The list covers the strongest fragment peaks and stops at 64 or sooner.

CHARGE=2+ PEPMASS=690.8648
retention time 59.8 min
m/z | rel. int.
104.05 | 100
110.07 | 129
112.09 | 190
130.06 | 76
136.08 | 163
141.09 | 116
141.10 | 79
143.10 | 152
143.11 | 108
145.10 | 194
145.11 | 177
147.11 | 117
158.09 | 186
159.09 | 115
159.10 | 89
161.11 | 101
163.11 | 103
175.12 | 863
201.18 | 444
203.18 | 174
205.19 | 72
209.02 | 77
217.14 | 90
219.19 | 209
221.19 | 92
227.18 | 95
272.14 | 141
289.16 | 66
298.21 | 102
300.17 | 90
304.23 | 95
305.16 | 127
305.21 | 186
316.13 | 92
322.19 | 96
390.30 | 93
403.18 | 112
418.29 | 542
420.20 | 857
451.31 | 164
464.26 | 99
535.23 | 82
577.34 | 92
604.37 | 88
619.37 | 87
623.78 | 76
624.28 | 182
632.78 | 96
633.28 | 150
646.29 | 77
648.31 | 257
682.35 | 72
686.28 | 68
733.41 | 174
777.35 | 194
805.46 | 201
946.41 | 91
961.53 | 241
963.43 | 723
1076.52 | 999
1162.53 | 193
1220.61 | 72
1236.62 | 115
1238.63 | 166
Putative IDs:
- [+304.2054]-LWELDMNR	99%
Elemental formula: C54[13C]7H97N16[15N]O17S; Theoretical neutral mass: 1379.7174 Da; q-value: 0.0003; Measured neutral mass: 1379.715 Da; Order not fixed by the main ion series: none
Fragment matches:
  104.05 immonium M
  112.09 immonium R-NH3
  158.09 y1-NH3+
  159.09 immonium W
  175.12 y1+
  272.14 y2-NH3+
  289.16 y2+
  305.21 cleaved tag
  316.13 int(WE)
  390.30 a1+
  403.18 y3-NH3+
  418.29 b1+
  420.20 y3+
  535.23 y4+
  604.37 b2+
  648.31 y5+
  682.35 precursor-NH3++
  733.41 b3+
  777.35 y6+
  946.41 y7-NH3+
  961.53 b5+
  963.43 y7+

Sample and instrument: Sample source (organism): Triticum aestivum. Experimental condition: strain: near-isogenic line pair qDSI.4B.1-8; material: flag leaf; time: 7 days after anthesis; fraction: 8. The proteins underwent trypsin digestion. Spectrometer: Q Exactive HF.